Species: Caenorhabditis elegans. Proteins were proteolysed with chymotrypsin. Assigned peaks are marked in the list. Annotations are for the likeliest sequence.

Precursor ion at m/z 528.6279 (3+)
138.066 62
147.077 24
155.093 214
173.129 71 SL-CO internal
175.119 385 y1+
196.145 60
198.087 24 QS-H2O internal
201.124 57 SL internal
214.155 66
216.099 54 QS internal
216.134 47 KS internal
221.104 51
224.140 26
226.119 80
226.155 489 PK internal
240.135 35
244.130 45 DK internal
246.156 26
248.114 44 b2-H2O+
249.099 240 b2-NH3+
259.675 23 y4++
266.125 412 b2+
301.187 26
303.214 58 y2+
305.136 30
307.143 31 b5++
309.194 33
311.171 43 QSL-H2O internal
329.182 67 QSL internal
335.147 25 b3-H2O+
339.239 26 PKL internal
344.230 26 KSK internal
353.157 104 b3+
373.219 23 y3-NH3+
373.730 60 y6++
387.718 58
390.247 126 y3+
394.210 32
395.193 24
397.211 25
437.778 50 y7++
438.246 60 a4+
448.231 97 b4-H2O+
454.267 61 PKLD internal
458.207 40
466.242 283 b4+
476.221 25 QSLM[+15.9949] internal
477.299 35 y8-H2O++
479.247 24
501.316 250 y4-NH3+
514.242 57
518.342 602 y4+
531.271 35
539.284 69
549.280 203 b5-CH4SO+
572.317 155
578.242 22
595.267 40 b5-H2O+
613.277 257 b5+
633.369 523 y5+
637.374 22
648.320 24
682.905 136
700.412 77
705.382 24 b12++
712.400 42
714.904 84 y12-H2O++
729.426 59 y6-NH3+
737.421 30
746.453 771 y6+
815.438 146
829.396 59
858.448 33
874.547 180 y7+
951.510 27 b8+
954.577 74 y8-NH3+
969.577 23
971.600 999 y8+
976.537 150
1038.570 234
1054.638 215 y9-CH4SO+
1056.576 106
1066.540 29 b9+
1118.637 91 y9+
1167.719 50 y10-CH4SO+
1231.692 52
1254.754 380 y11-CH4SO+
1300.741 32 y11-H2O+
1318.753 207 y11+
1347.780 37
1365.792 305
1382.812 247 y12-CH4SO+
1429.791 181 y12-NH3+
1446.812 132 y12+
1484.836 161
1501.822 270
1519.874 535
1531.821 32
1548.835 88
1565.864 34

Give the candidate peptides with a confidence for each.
{"HQSLM[+15.9949]PKLDKSKR": "99%"}